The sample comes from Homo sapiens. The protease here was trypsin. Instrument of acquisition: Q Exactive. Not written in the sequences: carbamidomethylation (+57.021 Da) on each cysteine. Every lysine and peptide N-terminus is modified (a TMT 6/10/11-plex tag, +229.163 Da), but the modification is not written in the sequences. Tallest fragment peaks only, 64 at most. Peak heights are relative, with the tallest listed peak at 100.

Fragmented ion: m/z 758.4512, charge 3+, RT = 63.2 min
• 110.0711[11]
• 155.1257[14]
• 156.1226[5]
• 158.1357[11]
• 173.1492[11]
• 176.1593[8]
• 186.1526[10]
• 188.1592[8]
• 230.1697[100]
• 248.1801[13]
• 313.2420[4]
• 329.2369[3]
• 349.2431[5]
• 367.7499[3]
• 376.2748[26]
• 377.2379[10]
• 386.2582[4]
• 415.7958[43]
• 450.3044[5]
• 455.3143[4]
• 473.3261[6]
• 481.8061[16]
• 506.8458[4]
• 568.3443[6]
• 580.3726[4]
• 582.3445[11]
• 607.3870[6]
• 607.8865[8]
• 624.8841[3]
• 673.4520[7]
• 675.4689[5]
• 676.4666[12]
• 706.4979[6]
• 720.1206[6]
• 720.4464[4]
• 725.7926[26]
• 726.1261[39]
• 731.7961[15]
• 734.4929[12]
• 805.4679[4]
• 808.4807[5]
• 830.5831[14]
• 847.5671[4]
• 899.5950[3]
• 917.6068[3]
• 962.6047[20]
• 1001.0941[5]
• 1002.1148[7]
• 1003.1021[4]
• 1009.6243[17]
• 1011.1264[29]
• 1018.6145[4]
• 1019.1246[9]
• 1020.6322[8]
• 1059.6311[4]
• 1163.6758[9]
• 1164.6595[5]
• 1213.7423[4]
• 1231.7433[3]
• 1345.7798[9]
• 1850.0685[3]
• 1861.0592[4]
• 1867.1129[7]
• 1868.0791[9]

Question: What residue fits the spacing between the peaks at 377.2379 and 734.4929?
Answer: Observed difference: 357.2550. Matching residue: lysine (K) with a TMT 6/10/11-plex tag. Residue mass: 357.2579.

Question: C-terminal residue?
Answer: Lysine, written K.

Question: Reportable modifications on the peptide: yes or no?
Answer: Yes, this peptide carries phosphorylation on S8.

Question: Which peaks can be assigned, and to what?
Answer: 376.2748 -> y(1)+, 830.5831 -> y(3)+, 415.7958 -> y(3)++, 377.2379 -> b(1)+, 734.4929 -> b(2)+, 367.7499 -> b(2)++, 962.6047 -> b(4)+, 481.8061 -> b(4)++, 1163.6758 -> b(6)+, 582.3445 -> b(6)++, 450.3044 -> y(4)-H3PO4++, 506.8458 -> y(5)-H3PO4++, 607.3870 -> y(7)-H3PO4++, 1345.7798 -> b(8)-H3PO4+, 349.2431 -> a(1)+, 706.4979 -> a(2)+, 725.7926 -> precursor-H3PO4+++, 230.1697 -> cleaved tag, 607.8865 -> y(7)-H3PO4++ iso1, 726.1261 -> precursor-H3PO4+++ iso1

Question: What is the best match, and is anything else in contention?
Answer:
1) FKIDSNIS[+79.9663]PKK (confident)

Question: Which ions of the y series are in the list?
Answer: y1 and y3.